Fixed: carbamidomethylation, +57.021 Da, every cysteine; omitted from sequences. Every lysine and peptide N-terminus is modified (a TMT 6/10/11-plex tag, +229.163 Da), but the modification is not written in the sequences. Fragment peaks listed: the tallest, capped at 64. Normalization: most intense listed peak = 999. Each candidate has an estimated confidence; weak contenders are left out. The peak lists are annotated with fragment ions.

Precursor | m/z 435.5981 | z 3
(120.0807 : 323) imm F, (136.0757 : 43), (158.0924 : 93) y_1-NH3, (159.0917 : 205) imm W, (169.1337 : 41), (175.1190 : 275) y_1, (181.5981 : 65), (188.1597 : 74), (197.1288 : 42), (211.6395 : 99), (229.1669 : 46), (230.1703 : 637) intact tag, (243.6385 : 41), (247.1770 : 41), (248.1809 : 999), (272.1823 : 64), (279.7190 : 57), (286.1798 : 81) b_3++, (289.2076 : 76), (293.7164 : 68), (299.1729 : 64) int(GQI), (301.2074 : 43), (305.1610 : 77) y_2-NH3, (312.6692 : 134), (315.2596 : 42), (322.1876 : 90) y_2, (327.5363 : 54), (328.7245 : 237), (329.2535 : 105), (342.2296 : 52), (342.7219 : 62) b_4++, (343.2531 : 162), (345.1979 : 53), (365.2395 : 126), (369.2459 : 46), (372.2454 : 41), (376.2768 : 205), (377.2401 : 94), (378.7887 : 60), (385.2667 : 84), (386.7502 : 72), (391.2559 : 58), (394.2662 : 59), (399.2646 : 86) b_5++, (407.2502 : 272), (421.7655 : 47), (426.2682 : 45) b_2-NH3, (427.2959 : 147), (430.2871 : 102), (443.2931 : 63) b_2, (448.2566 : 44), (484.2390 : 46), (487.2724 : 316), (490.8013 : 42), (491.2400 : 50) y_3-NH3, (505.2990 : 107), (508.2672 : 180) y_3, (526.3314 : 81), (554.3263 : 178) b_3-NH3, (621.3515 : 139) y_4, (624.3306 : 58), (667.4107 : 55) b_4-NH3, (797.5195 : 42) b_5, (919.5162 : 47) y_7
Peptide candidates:
#1 RGQILWFR	99%
Precursor mass error: +0.7 ppm; Bonds covered: 7 of 7; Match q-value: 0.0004; Order taken from the database: none

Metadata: The biological source of the sample is Rattus norvegicus. Experimental condition: material: whole brain. Digestion was done with trypsin. Mass spectrometer Orbitrap Fusion, fragmentation HCD.